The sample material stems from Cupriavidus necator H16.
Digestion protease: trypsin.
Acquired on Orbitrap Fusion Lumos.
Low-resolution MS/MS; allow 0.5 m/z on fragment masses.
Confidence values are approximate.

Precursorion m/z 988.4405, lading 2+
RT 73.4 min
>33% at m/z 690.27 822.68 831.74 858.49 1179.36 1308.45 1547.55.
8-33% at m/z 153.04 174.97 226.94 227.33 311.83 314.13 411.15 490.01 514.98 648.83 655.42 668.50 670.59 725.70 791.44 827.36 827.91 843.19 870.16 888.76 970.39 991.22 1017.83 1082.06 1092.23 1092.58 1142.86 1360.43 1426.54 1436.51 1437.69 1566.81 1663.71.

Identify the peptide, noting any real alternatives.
{"AELPEGAESTAETAEGEER": "99%"}

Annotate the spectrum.
| m/z | ion |
|---|---|
| 174.97 | y1 |
| 314.13 | b3 |
| 411.15 | b4 |
| 490.01 | y4 |
| 690.27 | y6 |
| 791.44 | y7 |
| 822.68 | y16-H2O 2+ |
| 831.74 | y16 2+ |
| 991.22 | y9 |
| 1092.58 | y10 |
| 1179.36 | y11 |
| 1308.45 | y12 |
| 1436.51 | y14 |
| 1437.69 | y14 isotope |
| 1547.55 | y15-H2O |

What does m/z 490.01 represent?
m/z 490.01 is due to y4, that is, the last 4 residues (GEER), charge 1+.

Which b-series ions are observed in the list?
b3 and b4.